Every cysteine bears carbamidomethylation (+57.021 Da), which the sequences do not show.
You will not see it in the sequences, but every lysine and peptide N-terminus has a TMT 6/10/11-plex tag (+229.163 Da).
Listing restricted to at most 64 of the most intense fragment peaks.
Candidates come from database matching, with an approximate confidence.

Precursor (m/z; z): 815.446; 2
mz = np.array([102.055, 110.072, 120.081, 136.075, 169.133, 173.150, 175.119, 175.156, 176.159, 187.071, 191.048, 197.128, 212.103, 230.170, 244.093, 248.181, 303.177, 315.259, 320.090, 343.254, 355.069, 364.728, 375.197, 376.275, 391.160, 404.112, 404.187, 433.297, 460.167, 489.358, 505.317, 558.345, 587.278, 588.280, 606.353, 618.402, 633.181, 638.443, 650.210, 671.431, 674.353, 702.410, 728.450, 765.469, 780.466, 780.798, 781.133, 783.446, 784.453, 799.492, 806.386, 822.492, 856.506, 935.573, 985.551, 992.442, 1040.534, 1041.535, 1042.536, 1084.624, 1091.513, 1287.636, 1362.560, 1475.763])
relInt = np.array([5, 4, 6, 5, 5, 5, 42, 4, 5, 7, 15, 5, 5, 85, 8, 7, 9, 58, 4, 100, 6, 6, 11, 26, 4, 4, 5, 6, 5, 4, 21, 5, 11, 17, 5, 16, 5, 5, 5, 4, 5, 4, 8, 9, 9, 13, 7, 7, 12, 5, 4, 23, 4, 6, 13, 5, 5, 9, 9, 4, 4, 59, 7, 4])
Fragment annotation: y1+ +R 175.119, y3+ +ND 404.187, y8+ 992.442, y9+ +V 1091.513, y11+ +PV 1287.636, b1+ +I 343.254, b4+ +PVV 638.443, y10-NH3++ 587.278, a1+ 315.259, imm. E 102.055, whole tag 230.170
Best candidate: IPVVMVTQENDR
Probability correct: 0.90
Modifications: only the fixed ones; Elemental formula: C67[13C]4H121N18[15N]O22S; Observed mass: 1628.877 Da

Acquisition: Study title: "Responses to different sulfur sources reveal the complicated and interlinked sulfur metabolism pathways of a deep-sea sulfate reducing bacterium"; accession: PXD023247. This sample is of Oceanidesulfovibrio marinus origin. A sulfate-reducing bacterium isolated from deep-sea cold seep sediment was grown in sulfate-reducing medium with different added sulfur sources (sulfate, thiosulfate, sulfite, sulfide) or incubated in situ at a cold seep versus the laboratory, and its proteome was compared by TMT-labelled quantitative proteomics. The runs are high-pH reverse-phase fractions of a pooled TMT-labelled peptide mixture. Conditions of this sample: run type: fraction series; strain: CS1; material: cells. Digestion enzyme: trypsin. For these measurements the instrument was Q Exactive Plus and fragmentation was done by HCD.